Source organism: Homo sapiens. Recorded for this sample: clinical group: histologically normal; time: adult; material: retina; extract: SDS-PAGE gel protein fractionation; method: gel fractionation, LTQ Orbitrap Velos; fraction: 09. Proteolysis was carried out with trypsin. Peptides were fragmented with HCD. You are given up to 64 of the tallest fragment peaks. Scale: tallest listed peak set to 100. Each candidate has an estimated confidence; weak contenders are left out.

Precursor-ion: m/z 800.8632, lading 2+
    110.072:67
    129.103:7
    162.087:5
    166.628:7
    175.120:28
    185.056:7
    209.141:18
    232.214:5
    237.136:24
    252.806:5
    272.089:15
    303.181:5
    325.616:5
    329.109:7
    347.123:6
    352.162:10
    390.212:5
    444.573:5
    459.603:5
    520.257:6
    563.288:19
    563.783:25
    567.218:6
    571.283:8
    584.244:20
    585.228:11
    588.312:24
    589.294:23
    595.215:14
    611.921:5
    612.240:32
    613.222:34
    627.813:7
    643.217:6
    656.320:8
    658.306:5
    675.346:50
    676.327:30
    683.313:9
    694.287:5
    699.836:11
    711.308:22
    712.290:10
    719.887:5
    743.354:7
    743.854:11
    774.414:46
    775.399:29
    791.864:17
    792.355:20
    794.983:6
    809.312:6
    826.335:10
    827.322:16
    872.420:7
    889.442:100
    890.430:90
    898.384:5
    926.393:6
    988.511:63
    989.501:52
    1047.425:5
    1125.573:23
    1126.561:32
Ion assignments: 889.442 [y8], 110.072 [imm H], 988.511 [y9], 675.346 [y6], 774.414 [y7], 613.222 [b6], 175.120 [y1], 588.312 [y5], 237.136 [internal-HV], 1125.573 [y10], 792.355 [p-NH3²⁺], 563.288 [y10²⁺], 209.141 [internal-HV-CO], 791.864 [p-H2O²⁺], 827.322 [b8], 272.089 [b3-H2O], 595.215 [b6-H2O], 585.228 [a6], 699.836 [y13²⁺], 743.854 [y14²⁺ M+1], 712.290 [b7], 352.162 [internal-HVD], 571.283 [y5-NH3], 656.320 [y12²⁺], 743.354 [y14²⁺], 872.420 [y8-NH3], 185.056 [b2-H2O], 329.109 [b4-H2O], 627.813 [y11²⁺], 347.123 [b4], 926.393 [b9], 809.312 [b8-H2O], 694.287 [b7-H2O], 390.212 [y3], 303.181 [y2]
Top candidate: DSSGQ(deam)HVDVSPTSQR
Reliability: 0.99
Not ruled out: none
PTMs: deamidation on Q5 | Chemical formula: C63H101N21O28 | Monoisotopic mass: 1599.7125 Da | Precursor mass error: -0.4 ppm | Source protein: Aconitate hydratase, mitochondrial (ACO2, Q99798) | Measured neutral mass: 1599.712 Da | Stretches of unproven order: P11-T12